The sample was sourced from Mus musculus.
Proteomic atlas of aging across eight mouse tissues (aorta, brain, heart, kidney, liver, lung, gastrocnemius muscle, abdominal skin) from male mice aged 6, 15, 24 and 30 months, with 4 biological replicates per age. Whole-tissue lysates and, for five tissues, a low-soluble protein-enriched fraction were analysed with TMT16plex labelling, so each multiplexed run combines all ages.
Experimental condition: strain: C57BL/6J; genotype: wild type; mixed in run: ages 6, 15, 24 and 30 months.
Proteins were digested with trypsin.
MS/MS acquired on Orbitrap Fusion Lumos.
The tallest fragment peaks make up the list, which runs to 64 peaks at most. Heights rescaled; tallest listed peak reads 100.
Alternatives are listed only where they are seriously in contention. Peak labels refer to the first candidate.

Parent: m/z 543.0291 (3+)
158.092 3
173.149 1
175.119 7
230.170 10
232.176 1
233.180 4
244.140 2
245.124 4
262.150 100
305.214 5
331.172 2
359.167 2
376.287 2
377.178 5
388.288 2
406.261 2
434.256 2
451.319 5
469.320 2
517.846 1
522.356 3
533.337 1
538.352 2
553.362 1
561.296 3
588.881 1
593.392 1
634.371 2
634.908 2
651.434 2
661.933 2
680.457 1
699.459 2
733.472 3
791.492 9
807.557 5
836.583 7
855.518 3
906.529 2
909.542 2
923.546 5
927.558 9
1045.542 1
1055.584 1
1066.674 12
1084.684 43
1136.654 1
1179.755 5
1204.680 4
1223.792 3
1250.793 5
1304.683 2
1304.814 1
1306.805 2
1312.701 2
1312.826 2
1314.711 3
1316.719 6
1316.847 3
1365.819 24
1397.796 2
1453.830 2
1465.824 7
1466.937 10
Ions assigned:
451.319 → y1 +K[+304.2071]
522.356 → y2 +A
593.392 → y3 +A
791.492 → y5 +PT
1223.792 → y6 +K[+304.2071]
836.583 → b2 +[+304.2071]-VK[+304.2071]
517.846 → b4^2 +PT
553.362 → b5^2 +A
588.881 → b6^2 +A
376.287 → a1
305.214 → tag ion
First choice: [+304.2071]-VK[+304.2071]PTAAK[+304.2071]
P(correct): 0.90
Close rivals: none found
PTMs: a TMTpro tag on the N-terminus, a TMTpro tag on K2 and a TMTpro tag on K7 | Elemental formula: C56[13C]21H134N12[15N]6O18 | Calculated mass: 1626.0650 Da | Matched intensity: 11% | Cleavages seen: 5 of 6 | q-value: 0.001 | Species: Mus musculus | Neutral mass: 1626.065 Da | Residues the ladder does not order: P3-T4